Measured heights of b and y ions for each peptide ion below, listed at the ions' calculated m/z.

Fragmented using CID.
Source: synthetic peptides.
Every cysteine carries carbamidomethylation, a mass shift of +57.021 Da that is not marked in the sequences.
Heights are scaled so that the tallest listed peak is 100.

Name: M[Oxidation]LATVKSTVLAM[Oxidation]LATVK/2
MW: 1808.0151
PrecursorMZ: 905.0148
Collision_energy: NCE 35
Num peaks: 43
261.13 4 b2
332.16 15 b3
347.23 14 y3
418.27 12 y4
433.21 11 b4
474.27 1 b9 2+
481.29 2 y9 2+
530.81 2 b10 2+
531.35 14 y5
532.28 18 b5
566.33 4 b11 2+
575.33 3 y11 2+
639.38 21 y12 2+
639.84 21 b12 2+
660.37 10 b6
678.39 20 y6
696.39 17 b13 2+
731.90 16 b14 2+
739.44 11 y14 2+
747.41 17 b7
749.42 34 y7
774.96 34 y15 2+
782.43 17 b15 2+
831.50 11 y16 2+
831.96 23 b16 2+
848.45 24 b8
862.51 67 y8
947.52 24 b9
961.58 29 y9
1060.61 22 b10
1062.62 33 y10
1131.64 31 b11
1149.65 100 y11
1277.75 70 y12
1278.68 61 b12
1376.82 21 y13
1391.76 6 b13
1462.80 13 b14
1477.87 16 y14
1548.90 6 y15
1563.85 3 b15
1661.99 1 y16
1662.92 5 b16

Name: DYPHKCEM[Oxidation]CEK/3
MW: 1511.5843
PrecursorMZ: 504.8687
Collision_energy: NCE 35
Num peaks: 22
147.11 1 y1
218.60 1 y3 2+
257.11 1 b4 2+
276.16 1 y2
279.10 6 b2
292.11 1 y4 2+
356.64 1 y5 2+
376.15 1 b3
401.17 1 b6 2+
436.19 2 y3
436.65 2 y6 2+
465.69 5 b7 2+
513.21 1 b4
539.21 1 b8 2+
569.23 11 y8 2+
583.22 3 y4
617.75 100 y9 2+
641.30 2 b5
683.75 4 b10 2+
699.29 1 y10 2+
872.29 1 y6
1000.39 1 y7

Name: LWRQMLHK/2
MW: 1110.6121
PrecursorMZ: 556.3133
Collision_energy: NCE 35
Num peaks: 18
264.65 1 y4 2+
284.17 16 y2
300.17 4 b2
358.19 2 b5 2+
397.26 6 y3
406.73 3 y6 2+
414.73 4 b6 2+
456.27 14 b3
483.26 93 b7 2+
499.77 15 y7 2+
528.30 37 y4
584.33 5 b4
656.35 8 y5
715.37 17 b5
812.46 8 y6
828.45 100 b6
965.51 77 b7
998.54 2 y7

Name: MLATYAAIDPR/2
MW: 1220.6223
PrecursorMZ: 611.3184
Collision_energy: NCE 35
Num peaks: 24
175.12 2 y1
245.13 9 b2
272.17 100 y2
286.16 1 y5 2+
316.17 8 b3
387.20 29 y3
403.21 1 y7 2+
417.22 9 b4
453.74 1 y8 2+
489.26 3 y9 2+
500.28 18 y4
545.80 1 y10 2+
571.32 26 y5
580.28 17 b5
642.36 40 y6
651.32 14 b6
722.35 15 b7
805.42 23 y7
835.44 34 b8
906.47 17 y8
950.47 70 b9
977.51 29 y9
1047.52 1 b10
1090.59 2 y10

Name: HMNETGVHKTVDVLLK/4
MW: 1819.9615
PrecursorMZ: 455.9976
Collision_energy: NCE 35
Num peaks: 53
147.11 4 y1
187.14 3 y3 2+
192.08 1 b3 2+
236.68 1 y4 2+
256.60 2 b4 2+
260.20 7 y2
269.11 6 b2
294.19 2 y5 2+
305.87 1 y8 3+
307.12 4 b5 2+
335.63 2 b6 2+
345.50 1 b9 3+
351.55 11 y9 3+
373.28 10 y3
379.18 3 b10 3+
383.15 5 b3
384.58 6 y10 3+
385.17 7 b7 2+
394.25 2 y7 2+
403.58 14 y11 3+
412.20 8 b11 3+
437.27 100 y12 3+
450.55 3 b12 3+
458.30 1 y8 2+
472.35 9 y4
480.28 1 y13 3+
483.57 6 b13 3+
512.19 38 b4
517.75 12 b9 2+
521.26 8 b14 3+
526.83 20 y9 2+
561.97 8 y15 3+
568.27 4 b10 2+
576.36 16 y10 2+
587.38 12 y5
604.87 66 y11 2+
613.24 4 b5
617.80 4 b11 2+
655.40 17 y12 2+
670.26 9 b6
675.32 4 b12 2+
686.44 3 y6
719.92 1 y13 2+
724.85 6 b13 2+
769.33 3 b7
776.94 2 y14 2+
781.39 9 b14 2+
787.49 4 y7
842.46 1 y15 2+
906.39 1 b8
915.59 1 y8
1034.48 1 b9
1052.65 1 y9